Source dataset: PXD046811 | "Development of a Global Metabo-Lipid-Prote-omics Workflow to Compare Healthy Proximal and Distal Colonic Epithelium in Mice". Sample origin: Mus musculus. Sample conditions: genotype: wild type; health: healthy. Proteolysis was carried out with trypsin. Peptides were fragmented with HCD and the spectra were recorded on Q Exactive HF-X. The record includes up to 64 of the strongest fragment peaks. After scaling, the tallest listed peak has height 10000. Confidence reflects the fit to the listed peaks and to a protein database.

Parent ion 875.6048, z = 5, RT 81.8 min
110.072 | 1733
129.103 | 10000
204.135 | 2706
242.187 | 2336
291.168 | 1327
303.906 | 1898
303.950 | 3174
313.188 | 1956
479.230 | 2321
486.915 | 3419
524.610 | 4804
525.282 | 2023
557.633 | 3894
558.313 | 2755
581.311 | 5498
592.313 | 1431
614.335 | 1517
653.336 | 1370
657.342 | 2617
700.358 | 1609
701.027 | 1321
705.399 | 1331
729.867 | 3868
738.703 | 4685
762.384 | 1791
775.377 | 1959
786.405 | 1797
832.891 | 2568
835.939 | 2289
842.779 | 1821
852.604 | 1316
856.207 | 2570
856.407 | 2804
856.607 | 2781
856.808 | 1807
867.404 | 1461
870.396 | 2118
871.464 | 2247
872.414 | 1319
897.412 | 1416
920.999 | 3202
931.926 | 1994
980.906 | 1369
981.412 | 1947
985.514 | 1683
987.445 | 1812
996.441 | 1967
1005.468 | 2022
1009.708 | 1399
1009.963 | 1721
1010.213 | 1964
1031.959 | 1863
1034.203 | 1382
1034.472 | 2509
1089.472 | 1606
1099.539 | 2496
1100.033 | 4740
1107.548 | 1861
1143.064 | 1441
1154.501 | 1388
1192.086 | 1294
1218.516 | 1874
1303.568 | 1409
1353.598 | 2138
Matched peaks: 204.14 = y2; 291.17 = y3; 479.23 = y5; 592.31 = y6; 705.40 = y7; 653.34 = y12++; 775.38 = y14++; 832.89 = y15++; 897.41 = y16++; 980.91 = y17++; 242.19 = b2; 525.28 = b10++; 729.87 = b14++; 486.92 = b14+++; 786.41 = b15++; 524.61 = b15+++; 835.94 = b16++; 557.63 = b16+++; 871.46 = b17++; 581.31 = b17+++; 921.00 = b18++; 614.34 = b18+++; 985.51 = b19++; 657.34 = b19+++; 1107.55 = b21++; 738.70 = b21+++; 1143.06 = b22++; 762.38 = b22+++; 129.10 = y1-H2O; 931.93 = y17-H3PO4++; 996.44 = y18-H3PO4++; 1031.96 = y19-H3PO4++; 1089.47 = y20-H3PO4++; 1218.52 = y22-H3PO4++; 1303.57 = y24-H3PO4++; 110.07 = Imm-H; 981.41 = y17++ M+1
Best hit: LKC[Carbamidomethyl]GSGPVHISGQHLVAVEEDAES[Phospho]EDEDEEDVKLLGMSGK - 98%
PTMs: carbamidomethylation on C3 and phosphorylation on S24; Chemical formula: C179H290N49O72PS2; Bond coverage: 20 of 39; Precursor neutral mass: 4372.988 Da; Residues whose order the peaks leave open: L1-K2, C3-I10, S11-H14, E20-D21, E27-D28, E29-K33, G36-M37, G39-K40